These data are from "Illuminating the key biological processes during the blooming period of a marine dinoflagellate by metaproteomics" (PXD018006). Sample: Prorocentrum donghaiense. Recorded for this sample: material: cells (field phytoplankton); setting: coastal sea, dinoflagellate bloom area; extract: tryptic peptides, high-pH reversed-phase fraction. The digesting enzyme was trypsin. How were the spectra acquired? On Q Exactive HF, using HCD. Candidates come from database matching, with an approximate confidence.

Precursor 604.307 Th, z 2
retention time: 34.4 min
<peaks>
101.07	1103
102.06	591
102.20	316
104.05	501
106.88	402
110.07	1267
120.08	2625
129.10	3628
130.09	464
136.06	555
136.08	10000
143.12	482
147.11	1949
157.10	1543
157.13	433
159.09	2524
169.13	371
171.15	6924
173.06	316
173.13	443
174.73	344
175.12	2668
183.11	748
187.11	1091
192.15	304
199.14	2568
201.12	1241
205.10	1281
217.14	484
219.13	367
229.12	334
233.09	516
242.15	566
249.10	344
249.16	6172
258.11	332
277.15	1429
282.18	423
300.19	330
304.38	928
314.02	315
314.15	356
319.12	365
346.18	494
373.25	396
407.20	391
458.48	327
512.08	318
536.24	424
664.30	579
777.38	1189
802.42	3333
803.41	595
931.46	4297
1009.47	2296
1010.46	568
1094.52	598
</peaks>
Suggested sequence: VVTMLQEMEK
Estimated probability: 99%
Modifications: none
Molecular formula: C51H90N12O17S2
Theoretical neutral mass: 1206.5988 Da
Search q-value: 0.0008
Source protein: Uncharacterized protein (PCOR1329_LOCUS17239, A0ABN9R392)
Stretches of unproven order: M8-E9
Assignments:
m/z 171.15: a2
m/z 129.10: y1-18
m/z 199.14: b2
m/z 1009.47: y8
m/z 147.11: y1
m/z 777.38: y6
m/z 101.07: imm Q
m/z 102.06: imm E
m/z 664.30: y5
m/z 104.05: imm M
m/z 346.18: TML internal
m/z 130.09: y1-17
m/z 536.24: y4
m/z 282.18: b3-18
m/z 407.20: y3
m/z 300.19: b3